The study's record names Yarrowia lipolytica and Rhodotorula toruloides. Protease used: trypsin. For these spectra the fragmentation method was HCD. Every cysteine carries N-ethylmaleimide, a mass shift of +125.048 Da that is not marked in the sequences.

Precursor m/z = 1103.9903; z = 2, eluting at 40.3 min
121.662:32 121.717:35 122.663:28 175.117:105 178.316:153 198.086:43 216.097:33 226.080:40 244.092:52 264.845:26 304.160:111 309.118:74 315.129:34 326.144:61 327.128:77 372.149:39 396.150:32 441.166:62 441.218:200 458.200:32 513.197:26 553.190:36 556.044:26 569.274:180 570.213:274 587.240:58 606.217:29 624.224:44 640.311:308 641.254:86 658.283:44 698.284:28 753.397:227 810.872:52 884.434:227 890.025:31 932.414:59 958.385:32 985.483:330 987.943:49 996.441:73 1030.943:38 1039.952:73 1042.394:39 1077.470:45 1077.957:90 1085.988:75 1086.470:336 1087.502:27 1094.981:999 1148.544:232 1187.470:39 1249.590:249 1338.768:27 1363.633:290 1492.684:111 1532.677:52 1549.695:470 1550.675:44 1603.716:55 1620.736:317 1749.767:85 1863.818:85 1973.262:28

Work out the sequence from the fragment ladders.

Neutral precursor mass: 2205.966 Da, from m/z 1103.9903 at charge 2+.

y series, read from the C-terminus, starting from water plus a proton (19.018):
y1 175.117: +156.099 = R
y2 304.160: +129.043 = E
y3 441.218: +137.058 = H
y4 569.274: +128.056 = Q
y5 640.311: +71.037 = A
y6 753.397: +113.086 = L/I
y7 884.434: +131.037 = M
y8 985.483: +101.049 = T
y9 1148.544: +163.061 = Y
y10 1249.590: +101.046 = T
y11 1363.633: +114.043 = N
y12 1492.684: +129.051 = E
y13 1549.695: +57.011 = G
y14 1620.736: +71.041 = A
y15 1749.767: +129.031 = E
y16 1863.818: +114.051 = N
From the last y ion to the whole peptide (MH+): 343.16 = a gap that this step does not resolve

The b ladder begins at 1.007 (a proton) and is read from the N-terminus:
b2 216.097: +215.090 = a gap (could be N + T, or Q + S, in either order)
b4 458.200: +242.103 = a gap (could be N + Q, in either order)
b5 587.240: +129.040 = E
b6 658.283: +71.043 = A
b 958.385: +300.102 = a gap that this step does not resolve

Joining the ladders at b 216.097 and y 1863.818: 128.07 = Q

Reading, N- to C-terminus: (215.090 Da)QNEAGENTYTMLAQHER (unresolved stretches are given as masses). L is written for L/I.

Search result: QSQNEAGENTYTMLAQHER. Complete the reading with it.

215.090: QS, 215.091 by calculation
The peptide's calculated mass is 2205.971 Da.

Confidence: 0.99
Fragment annotation: 175.12 y1 | 304.16 y2 | 441.22 y3 | 569.27 y4 | 640.31 y5 | 753.40 y6 | 884.43 y7 | 985.48 y8 | 1148.54 y9 | 1249.59 y10 | 1363.63 y11 | 1492.68 y12 | 1549.70 y13 | 1620.74 y14 | 810.87 y14^2 | 1749.77 y15 | 1863.82 y16 | 932.41 y16^2 | 996.44 y17^2 | 1039.95 y18^2 | 216.10 b2 | 458.20 b4 | 587.24 b5 | 658.28 b6 | 958.39 b9 | 1532.68 y13-17 | 1603.72 y14-17 | 1030.94 y18-18^2 | 198.09 b2-18 | 326.14 b3-18 | 327.13 b3-17 | 441.17 b4-17 | 570.21 b5-17 | 641.25 b6-17 | 1042.39 b10-17 | 1094.98 precursor-18^2 | 226.08 internal-NE-18 | 244.09 internal-NE | 315.13 internal-NEA | 372.15 internal-QNE